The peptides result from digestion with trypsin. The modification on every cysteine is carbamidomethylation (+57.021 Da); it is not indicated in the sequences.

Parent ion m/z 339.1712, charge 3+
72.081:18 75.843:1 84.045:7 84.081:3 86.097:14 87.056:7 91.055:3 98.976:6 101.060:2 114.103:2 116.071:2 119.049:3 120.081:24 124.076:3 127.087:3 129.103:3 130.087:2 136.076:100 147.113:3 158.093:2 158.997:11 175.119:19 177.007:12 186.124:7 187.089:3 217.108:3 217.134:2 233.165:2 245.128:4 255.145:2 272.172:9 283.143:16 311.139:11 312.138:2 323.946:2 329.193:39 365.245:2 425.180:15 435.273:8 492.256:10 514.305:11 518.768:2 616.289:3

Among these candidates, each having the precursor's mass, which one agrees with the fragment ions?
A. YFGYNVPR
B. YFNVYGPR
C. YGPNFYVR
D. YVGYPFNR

Candidate B: YFNVYGPR. b and y ions matched in the spectrum: 4 for A, 6 for B, 1 for C and 1 for D.

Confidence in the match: 0.99
Interpreted peaks: 136.076 [Imm-Y] | 329.193 [y3] | 120.081 [Imm-F] | 175.119 [y1] | 72.081 [Imm-V] | 283.143 [a2] | 425.180 [b3] | 311.139 [b2] | 492.256 [y4] | 272.172 [y2] | 87.056 [Imm-N] | 255.145 [y2-NH3] | 158.093 [y1-NH3]